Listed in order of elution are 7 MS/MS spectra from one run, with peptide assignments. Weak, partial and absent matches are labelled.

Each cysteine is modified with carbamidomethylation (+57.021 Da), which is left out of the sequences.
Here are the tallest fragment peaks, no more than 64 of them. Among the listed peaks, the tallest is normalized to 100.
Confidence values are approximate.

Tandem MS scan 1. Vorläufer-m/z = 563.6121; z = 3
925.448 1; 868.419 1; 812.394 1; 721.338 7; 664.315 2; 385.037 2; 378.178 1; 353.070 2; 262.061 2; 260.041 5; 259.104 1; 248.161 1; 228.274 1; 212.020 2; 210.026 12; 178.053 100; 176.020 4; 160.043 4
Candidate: ASGNYATVITHNPDTK
Est. probability: 50%
Measured neutral mass: 1687.814 Da
Annotation: 248.161 y2+, 721.338 b14++, 812.394 y7+

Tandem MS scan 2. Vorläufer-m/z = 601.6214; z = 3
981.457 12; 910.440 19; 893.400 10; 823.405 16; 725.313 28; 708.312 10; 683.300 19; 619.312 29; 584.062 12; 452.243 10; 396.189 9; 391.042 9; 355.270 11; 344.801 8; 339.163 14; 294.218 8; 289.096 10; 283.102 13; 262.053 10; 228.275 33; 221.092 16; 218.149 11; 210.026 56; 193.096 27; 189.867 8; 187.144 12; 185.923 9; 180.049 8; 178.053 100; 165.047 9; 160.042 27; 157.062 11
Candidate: SNLGHSEPASGFCQIAK
Est. probability: 90%
Mass error: +0.4 ppm; Measured neutral mass: 1801.842 Da
Annotation: 218.149 y2+, 619.312 y5+, 725.313 b7+, 823.405 y7+, 893.400 b9+, 910.440 y8+, 981.457 y9+

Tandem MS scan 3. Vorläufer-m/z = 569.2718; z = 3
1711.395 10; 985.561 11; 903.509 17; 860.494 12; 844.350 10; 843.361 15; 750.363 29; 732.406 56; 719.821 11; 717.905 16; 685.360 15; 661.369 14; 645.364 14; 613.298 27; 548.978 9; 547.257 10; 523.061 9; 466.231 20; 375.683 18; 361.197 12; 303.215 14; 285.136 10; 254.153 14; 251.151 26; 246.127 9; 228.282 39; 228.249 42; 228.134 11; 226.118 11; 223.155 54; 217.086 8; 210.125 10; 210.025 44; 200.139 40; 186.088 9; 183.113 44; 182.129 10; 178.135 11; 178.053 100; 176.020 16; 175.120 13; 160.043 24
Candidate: HIQGYDEIHFFGDK
Est. probability: 90%
Mass error: +2.3 ppm; Measured neutral mass: 1704.794 Da
Annotation: 223.155 a2+, 251.151 b2+, 361.197 b3-H2O+, 375.683 y6++, 466.231 y4+, 547.257 b9++, 613.298 y5+, 719.821 y12-NH3++, 750.363 y6+, 843.361 b7+

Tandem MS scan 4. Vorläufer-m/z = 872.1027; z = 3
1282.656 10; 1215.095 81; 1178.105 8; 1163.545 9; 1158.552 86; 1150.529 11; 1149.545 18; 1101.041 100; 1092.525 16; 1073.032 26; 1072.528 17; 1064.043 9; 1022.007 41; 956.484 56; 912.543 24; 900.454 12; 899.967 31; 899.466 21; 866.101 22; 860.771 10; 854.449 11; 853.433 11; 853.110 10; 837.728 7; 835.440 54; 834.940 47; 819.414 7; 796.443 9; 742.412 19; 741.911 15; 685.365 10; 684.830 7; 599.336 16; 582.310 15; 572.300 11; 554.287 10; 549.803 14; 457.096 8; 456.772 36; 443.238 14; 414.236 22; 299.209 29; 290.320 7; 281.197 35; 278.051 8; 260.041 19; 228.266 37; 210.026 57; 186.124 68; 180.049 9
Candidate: GKLDGTTNEGELTAEADVTLPNGRR
Est. probability: 90%
Mass error: -5.0 ppm; Measured neutral mass: 2613.286 Da
Annotation: 186.124 b2+, 281.197 b3-H2O+, 299.209 b3+, 414.236 b4+, 456.772 y8++, 549.803 y10++, 554.287 b6-H2O+, 572.300 b6+, 582.310 y5-NH3+, 599.336 y5+, 796.443 y7-NH3+, 866.101 prec-H2O+++, 912.543 y8+, 1022.007 y19++, 1072.528 y20++, 1073.032 y20++ M+1, 1092.525 y21-NH3++, 1101.041 y21++, 1149.545 y22-H2O++, 1158.552 y22++, 1215.095 y23++

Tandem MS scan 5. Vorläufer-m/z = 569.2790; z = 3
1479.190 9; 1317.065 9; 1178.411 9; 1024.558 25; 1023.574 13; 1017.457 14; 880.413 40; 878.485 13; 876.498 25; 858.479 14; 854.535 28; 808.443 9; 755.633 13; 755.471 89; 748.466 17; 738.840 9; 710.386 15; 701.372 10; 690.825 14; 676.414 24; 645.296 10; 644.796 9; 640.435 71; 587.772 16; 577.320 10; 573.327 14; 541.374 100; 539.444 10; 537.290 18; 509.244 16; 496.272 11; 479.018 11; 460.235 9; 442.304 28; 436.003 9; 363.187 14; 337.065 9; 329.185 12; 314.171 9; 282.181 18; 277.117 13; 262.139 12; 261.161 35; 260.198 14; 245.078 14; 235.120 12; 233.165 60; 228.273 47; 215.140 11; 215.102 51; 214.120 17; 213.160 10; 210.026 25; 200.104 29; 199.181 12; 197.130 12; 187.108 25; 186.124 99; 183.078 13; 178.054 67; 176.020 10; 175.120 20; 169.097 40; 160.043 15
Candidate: NVLTNFHGMDLTTDK
Est. probability: 75%
Measured neutral mass: 1704.815 Da
Annotation: 186.124 a2+, 214.120 b2+, 262.139 y2+, 363.187 y3+, 509.244 y9++, 577.320 y5+, 880.413 y8+, 1017.457 y9+

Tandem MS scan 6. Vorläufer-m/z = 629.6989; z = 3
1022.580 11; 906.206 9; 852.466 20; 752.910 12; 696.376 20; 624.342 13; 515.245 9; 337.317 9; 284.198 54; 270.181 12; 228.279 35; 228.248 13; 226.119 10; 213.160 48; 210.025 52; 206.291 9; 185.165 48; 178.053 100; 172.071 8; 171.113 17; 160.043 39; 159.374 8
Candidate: LVAVIGSGPAGLAAAHQLNK
Est. probability: 90%
Mass error: +0.6 ppm; Measured neutral mass: 1886.075 Da
Annotation: 171.113 int. VA, 185.165 a2+, 213.160 b2+, 226.119 int. GPA, 270.181 int. VAV, 284.198 b3+, 624.342 y13++, 696.376 y15++, 752.910 y16++, 852.466 y8+, 1022.580 y10+

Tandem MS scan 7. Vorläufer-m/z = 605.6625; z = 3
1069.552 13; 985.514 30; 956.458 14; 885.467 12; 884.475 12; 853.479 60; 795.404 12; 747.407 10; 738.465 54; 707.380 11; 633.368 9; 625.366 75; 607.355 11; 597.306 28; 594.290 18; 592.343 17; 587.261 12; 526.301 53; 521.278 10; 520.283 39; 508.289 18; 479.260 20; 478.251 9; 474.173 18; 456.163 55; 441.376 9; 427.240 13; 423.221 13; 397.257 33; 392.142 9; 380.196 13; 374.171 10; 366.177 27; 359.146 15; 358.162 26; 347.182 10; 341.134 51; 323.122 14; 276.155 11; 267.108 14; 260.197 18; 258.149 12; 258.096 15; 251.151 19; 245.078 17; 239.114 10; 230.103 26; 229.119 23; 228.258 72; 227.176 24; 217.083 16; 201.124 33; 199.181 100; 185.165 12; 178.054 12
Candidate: LILDEFVTHNLPFEK
Est. probability: 99%
Mass error: +2.3 ppm; Measured neutral mass: 1813.966 Da
Annotation: 199.181 a2+, 227.176 b2+, 258.149 y2-H2O+, 276.155 y2+, 358.162 int. LDE, 374.171 int. PFE, 423.221 y3+, 520.283 y4+, 633.368 y5+, 747.407 y6+, 884.475 y7+, 985.514 y8+

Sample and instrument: Species sampled: Temnothorax nylanderi. The study asks how the cestode Anomotaenia brevis changes its ant intermediate host Temnothorax nylanderi, which lives longer and changes behaviour and colour when infected. Haemolymph proteomes of infected ants and uninfected ants were compared to find parasite-secreted proteins and shifts in host proteins. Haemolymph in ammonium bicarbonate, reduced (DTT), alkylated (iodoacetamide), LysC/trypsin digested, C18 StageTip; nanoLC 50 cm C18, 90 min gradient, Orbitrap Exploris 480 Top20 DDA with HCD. Digestion enzyme: trypsin. Peptide fragmentation: HCD.